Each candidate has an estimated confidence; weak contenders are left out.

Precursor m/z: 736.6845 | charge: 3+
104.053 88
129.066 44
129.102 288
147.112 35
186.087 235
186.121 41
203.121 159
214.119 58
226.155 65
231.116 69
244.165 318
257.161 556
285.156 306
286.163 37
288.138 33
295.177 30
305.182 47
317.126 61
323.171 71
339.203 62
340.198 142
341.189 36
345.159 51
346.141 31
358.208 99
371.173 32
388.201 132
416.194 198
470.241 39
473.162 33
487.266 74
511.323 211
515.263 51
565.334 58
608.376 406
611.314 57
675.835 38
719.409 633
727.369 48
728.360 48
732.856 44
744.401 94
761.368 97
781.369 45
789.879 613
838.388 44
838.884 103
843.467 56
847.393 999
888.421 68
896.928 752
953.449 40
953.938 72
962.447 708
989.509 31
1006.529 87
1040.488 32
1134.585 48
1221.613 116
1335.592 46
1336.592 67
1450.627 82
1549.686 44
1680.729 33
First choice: AGGVMVDGGNESQYVRTENPK (0.99)
Precursor mass error: +1.8 ppm
Explained intensity: 77%
Backbone bonds with an ion: 17 of 20
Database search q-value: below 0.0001
Protein: DUF362 domain-containing protein (Amuc_0961, B2UQQ8)
Residues: 114-134
Interpreted peaks: 147.112 y1, 244.165 y2, 358.208 y3, 744.401 y6, 843.467 y7, 1006.529 y8, 1134.585 y9, 1221.613 y10, 611.314 y10^2+, 675.835 y11^2+, 732.856 y12^2+, 761.368 y13^2+, 789.879 y14^2+, 847.393 y15^2+, 896.928 y16^2+, 962.447 y17^2+, 1040.488 y19^2+, 129.066 b2, 186.087 b3, 285.156 b4, 416.194 b5, 515.263 b6, 129.102 y1-H2O, 226.155 y2-H2O, 340.198 y3-H2O, 727.369 y6-NH3, 989.509 y8-NH3, 781.369 y14-NH3^2+, 838.388 y15-H2O^2+, 838.884 y15-NH3^2+, 888.421 y16-NH3^2+, 953.449 y17-H2O^2+, 953.938 y17-NH3^2+, 257.161 a4, 388.201 a5, 487.266 a6, 203.121 internal VM-CO, 214.119 internal GGV, 231.116 internal VM, 288.138 internal GVM, 345.159 internal GGVM, 346.141 internal MVD, 104.053 immonium M

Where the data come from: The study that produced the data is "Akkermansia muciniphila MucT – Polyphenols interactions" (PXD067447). Sampled organism(s): Akkermansia muciniphila ATCC BAA-835. Protein cleavage by trypsin. Recorded with HCD fragmentation (instrument: Orbitrap Exploris 480).